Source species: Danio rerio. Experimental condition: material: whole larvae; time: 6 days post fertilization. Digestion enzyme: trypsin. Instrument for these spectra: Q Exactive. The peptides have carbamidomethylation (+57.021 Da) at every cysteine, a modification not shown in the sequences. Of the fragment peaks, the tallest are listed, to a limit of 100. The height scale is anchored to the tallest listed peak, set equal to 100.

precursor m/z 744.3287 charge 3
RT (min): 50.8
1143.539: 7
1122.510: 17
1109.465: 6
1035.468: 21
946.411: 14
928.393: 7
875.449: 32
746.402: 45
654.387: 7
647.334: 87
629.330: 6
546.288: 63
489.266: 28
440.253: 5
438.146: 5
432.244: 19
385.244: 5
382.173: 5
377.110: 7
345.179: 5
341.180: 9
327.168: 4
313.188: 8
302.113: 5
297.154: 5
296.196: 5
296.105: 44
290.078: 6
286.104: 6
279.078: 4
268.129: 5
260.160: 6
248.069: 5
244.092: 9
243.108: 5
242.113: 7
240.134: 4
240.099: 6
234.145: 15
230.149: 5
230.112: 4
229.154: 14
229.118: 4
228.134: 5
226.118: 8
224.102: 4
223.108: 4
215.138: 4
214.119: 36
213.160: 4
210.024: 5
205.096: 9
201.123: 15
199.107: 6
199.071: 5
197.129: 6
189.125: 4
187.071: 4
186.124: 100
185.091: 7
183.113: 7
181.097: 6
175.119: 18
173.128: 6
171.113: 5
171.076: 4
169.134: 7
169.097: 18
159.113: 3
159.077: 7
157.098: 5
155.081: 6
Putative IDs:
1. NVTDKDSGEYSCEVTGGPTSK (high)
Modifications: only the fixed ones
Elemental formula: C90H143N25O39S
Intensity explained: 66%
Bonds covered: 11 of 20
Source protein: Obscurin isoform X1 (obscnb, A0AC58ISB4)
Organism: Danio rerio
Stretches of unproven order: N1-V2, T3-E9, P18-T19, S20-K21
Annotated peaks: int. GP at 155.08 | int. TG at 159.08 | int. PT-CO at 171.11 | int. VT-CO at 173.13 | int. PT-H2O at 181.10 | int. VT-H2O at 183.11 | a2+ at 186.12 | int. GE at 187.07 | int. PT at 199.11 | int. VT at 201.12 | b2+ at 214.12 | int. EV at 229.12 | y2+ at 234.15 | int. SC at 248.07 | b3-H2O+ at 297.15 | int. TDK-H2O at 327.17 | int. TDK at 345.18 | int. SCE at 377.11 | y4+ at 432.24 | y5+ at 489.27 | y6+ at 546.29 | y7-H2O+ at 629.33 | y7+ at 647.33 | y8+ at 746.40 | y9+ at 875.45 | b9-H2O+ at 928.39 | b9+ at 946.41 | y10+ at 1035.47 | b10+ at 1109.47 | y11+ at 1122.51